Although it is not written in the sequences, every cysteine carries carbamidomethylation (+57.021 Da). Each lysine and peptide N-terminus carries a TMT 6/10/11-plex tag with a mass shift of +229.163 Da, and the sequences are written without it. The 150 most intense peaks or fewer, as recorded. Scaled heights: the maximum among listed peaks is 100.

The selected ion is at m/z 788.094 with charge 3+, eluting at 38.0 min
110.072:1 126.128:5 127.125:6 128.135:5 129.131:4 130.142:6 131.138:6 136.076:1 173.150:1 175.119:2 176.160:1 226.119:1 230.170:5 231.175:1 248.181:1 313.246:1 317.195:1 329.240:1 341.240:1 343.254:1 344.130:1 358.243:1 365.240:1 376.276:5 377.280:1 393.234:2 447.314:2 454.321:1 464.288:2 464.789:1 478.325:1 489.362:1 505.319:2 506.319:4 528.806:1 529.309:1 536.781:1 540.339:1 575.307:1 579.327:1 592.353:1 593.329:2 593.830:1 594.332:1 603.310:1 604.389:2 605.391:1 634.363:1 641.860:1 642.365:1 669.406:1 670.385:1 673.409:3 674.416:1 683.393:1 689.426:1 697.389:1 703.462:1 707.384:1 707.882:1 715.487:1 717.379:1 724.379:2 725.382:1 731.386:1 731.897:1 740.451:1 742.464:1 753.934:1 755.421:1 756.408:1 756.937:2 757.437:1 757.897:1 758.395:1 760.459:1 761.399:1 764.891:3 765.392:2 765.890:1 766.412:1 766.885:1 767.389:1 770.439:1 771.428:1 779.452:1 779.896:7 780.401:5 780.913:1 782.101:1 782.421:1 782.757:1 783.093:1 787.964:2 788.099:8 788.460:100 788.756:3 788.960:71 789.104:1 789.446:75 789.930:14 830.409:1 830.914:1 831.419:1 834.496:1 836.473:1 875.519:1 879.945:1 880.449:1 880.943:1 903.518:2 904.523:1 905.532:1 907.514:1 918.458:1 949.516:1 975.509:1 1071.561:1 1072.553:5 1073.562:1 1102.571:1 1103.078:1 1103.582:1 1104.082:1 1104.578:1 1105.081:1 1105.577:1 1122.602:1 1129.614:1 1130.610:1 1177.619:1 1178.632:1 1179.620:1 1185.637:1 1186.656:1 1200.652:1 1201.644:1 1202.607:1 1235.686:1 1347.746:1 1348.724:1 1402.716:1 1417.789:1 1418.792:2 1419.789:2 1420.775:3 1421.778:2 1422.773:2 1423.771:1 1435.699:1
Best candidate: KQPDEEPMDMVVEK
Match confidence: confident
Modifications: only the fixed ones
Bonds covered: 11 of 13
Precursor neutral mass: 2361.260 Da
Identified fragments: 130.142: reporter | 127.125: reporter | 131.138: reporter | 230.170: intact tag | 128.135: reporter | 126.128: reporter | 376.276: y1+ | 129.131: reporter | 764.891: b9++ | 464.288: b4++ | 593.329: b6++ | 604.389: y3+ | 505.319: y2+ | 765.392: b9++ iso1 | 593.830: b6++ iso1 | 830.409: b10++ | 703.462: y4+ | 830.914: b10++ iso1 | 765.890: b9++ iso2 | 528.806: b5++ | 834.496: y5+ | 641.860: b7++ | 879.945: b11++ | 464.789: b4++ iso1 | 1177.619: y8+ | 377.280: y1+ iso1 | 782.421: prec-NH3+++ | 949.516: y6+ | 529.309: b5++ iso1 | 605.391: y3+ iso1 | 1178.632: y8+ iso1 | 831.419: b10++ iso2 | 782.757: prec-NH3+++ iso1 | 880.449: b11++ iso1 | 707.384: b8++ | 707.882: b8++ iso1 | 231.175: intact tag iso1 | 715.487: b2+ | 1435.699: y10+ | 344.130: int(PMD) | 594.332: b6++ iso2 | 880.943: b11++ iso2 | 642.365: b7++ iso1 | 358.243: b2++ | 783.093: prec-NH3+++ iso2

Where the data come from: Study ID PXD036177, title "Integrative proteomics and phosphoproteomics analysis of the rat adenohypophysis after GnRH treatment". The biological material was derived from Rattus norvegicus. Protease: trypsin. Mass spectrometer: Q Exactive HF. Fragmentation method: HCD.